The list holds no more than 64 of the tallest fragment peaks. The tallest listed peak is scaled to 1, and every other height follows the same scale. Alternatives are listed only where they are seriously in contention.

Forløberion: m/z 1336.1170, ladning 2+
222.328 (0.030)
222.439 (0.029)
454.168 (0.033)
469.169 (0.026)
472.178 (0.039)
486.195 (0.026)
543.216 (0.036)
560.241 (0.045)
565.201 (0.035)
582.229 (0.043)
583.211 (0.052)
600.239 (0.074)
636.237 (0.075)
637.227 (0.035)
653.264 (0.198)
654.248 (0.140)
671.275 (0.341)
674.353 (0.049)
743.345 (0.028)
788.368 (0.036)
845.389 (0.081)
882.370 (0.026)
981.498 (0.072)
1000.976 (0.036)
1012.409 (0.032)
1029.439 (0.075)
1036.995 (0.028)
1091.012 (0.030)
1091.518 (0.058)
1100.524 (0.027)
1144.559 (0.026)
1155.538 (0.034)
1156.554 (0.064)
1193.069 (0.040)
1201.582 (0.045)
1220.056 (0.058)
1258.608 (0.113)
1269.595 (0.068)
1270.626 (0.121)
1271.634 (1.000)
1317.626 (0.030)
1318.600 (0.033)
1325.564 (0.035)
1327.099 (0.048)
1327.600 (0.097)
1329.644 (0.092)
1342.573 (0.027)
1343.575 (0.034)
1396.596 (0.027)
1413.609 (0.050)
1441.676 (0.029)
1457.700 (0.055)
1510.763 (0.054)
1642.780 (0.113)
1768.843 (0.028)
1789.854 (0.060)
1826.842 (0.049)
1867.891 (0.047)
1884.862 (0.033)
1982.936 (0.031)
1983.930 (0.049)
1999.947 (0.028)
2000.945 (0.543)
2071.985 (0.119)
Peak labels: 788.368 -> y7 | 845.389 -> y8 +G | 981.498 -> y9 +K[Label:13C(6)15N(2)] | 1144.559 -> y10 +Y | 1201.582 -> y11 +G | 1258.608 -> y12 +G | 1329.644 -> y13 +A | 1457.700 -> y14 +Q | 1642.780 -> y16 +GQ | 1789.854 -> y17 +F | 2000.945 -> y19 +PN | 1000.976 -> y19²⁺ | 2071.985 -> y20 +A | 1100.524 -> y21²⁺ +Q | 1193.069 -> y23²⁺ +GQ | 472.178 -> b6 | 600.239 -> b7 +Q | 671.275 -> b8 +A | 882.370 -> b10 +PN | 1029.439 -> b11 +F | 1342.573 -> b14 +GQQ | 1413.609 -> b15 +A | 1826.842 -> b19 | 1091.012 -> b23²⁺ | 1155.538 -> b24²⁺ +E | 1220.056 -> b25²⁺ +E | 1269.595 -> b26²⁺ +V | 1982.936 -> y19-H2O | 1983.930 -> y19-NH3 | 1091.518 -> y21-H2O²⁺ | 454.168 -> b6-H2O | 582.229 -> b7-H2O | 583.211 -> b7-NH3 | 653.264 -> b8-H2O | 654.248 -> b8-NH3 | 1012.409 -> b11-NH3 | 1396.596 -> b15-NH3 | 1327.099 -> prec-H2O²⁺ | 1327.600 -> prec-NH3²⁺ | 1343.575 -> b14 M+1
Candidate peptides:
1. GGGDGQQAPNFGQQAGGYK[Label:13C(6)15N(2)]GPTVEEVD (prob. 99%)
PTMs: a heavy SILAC label on K19
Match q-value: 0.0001
Species: Drosophila melanogaster
Measured neutral mass: 2670.219 Da

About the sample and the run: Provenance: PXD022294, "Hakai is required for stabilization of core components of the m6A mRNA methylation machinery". The sample was obtained from Drosophila melanogaster. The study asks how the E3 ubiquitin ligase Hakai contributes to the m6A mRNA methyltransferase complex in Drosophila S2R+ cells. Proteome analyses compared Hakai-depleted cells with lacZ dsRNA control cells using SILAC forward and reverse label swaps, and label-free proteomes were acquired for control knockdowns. Conditions of this sample: strain: S2R+; material: cells; silac mix: Hakai knockdown (heavy) vs lacZ control knockdown (light), forward. The digesting enzyme was trypsin. The instrument in this experiment was Q Exactive Plus; ions were fragmented by HCD.